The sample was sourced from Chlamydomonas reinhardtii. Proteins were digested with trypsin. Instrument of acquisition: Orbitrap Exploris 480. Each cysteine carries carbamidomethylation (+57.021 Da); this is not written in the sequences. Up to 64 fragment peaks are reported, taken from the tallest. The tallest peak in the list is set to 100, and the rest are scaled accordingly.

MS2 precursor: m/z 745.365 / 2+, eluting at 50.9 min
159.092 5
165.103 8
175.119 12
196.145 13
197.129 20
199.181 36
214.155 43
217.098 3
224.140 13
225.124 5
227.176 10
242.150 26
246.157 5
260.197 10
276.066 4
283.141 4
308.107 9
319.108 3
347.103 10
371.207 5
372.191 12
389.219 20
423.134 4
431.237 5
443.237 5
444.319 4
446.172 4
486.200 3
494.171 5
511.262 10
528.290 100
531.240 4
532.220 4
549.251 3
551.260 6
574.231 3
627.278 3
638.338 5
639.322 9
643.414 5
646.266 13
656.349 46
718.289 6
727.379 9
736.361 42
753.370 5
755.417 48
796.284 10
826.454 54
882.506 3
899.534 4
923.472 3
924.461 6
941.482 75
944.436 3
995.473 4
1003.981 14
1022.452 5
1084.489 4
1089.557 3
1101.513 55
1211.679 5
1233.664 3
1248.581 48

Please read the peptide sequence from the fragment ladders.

Precursor m/z 745.365, charge 2+, neutral mass 1488.715 Da.

y series read C-terminus first; origin at water plus a proton (19.018):
y1 175.119: +156.101 = R
y2 246.157: +71.038 = A
y4 431.237: +185.080 = maybe A + N, or G + Q; order not shown
y5 528.290: +97.053 = P
y6 656.349: +128.059 = Q
y7 755.417: +99.068 = V
y8 826.454: +71.037 = A
y9 941.482: +115.028 = D
y10 1101.513: +160.031 = C(+57.02)
y11 1248.581: +147.068 = F
The whole peptide (MH+) lies 241.14 above the last y ion, matching maybe L/I + Q; order not shown

b fragments, read from the N-terminus, starting with one proton (1.007):
b2 242.150: +241.143 = maybe L/I + Q; order not shown
b3 389.219: +147.069 = F
b4 549.251: +160.032 = C(+57.02)

Putting the steps together: {241.143}FCDAVQP{185.080}AR. This is not a full sequence.

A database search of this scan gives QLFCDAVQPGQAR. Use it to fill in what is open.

QL weighs 241.143, for the gap of 241.143.
GQ weighs 185.080, for the gap of 185.080.
The peptide's calculated mass is 1488.714 Da.

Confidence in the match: 99%
What each peak is:
175.119  y(1)
246.157  y(2)
431.237  y(4)
528.290  y(5)
656.349  y(6)
755.417  y(7)
826.454  y(8)
941.482  y(9)
1101.513  y(10)
551.260  y(10)++
1248.581  y(11)
242.150  b(2)
389.219  b(3)
549.251  b(4)
511.262  y(5)-NH3
639.322  y(6)-NH3
923.472  y(9)-H2O
924.461  y(9)-NH3
1084.489  y(10)-NH3
224.140  b(2)-H2O
225.124  b(2)-NH3
371.207  b(3)-H2O
372.191  b(3)-NH3
531.240  b(4)-H2O
532.220  b(4)-NH3
646.266  b(5)-H2O
718.289  b(6)-NH3
944.436  b(8)-H2O
214.155  a(2)
736.361  parent-H2O++
276.066  int CD
283.141  int QPG
308.107  int FC
347.103  int CDA
423.134  int FCD
446.172  int CDAV
494.171  int FCDA